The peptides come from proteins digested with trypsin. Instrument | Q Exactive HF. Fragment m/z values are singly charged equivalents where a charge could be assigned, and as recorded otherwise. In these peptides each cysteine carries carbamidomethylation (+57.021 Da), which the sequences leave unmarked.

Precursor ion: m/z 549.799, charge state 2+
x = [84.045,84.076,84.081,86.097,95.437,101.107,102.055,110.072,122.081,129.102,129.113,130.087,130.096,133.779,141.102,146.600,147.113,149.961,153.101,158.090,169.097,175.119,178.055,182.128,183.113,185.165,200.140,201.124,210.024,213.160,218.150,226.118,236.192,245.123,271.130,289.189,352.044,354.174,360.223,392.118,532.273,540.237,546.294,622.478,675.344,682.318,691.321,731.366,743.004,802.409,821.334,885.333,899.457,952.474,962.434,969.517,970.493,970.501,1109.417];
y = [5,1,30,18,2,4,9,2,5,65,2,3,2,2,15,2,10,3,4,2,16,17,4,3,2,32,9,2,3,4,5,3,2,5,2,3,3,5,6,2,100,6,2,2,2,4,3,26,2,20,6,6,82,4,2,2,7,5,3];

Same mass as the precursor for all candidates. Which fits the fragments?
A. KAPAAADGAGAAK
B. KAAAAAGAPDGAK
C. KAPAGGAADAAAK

C, i.e. KAPAGGAADAAAK.

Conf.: 99%
Fragment assignments: y11 = 899.46; y1-H2O = 129.10; imm K-NH3 = 84.08; y9 = 731.37; y10 = 802.41; y1 = 147.11; b2 = 200.14; y12 = 970.49; y4 = 360.22; y2 = 218.15; b12 = 952.47; a1 = 101.11; y3 = 289.19; b2-H2O = 182.13; y1-NH3 = 130.09; int PAG = 226.12; y2-NH3 = 201.12; y6 = 546.29; b2-NH3 = 183.11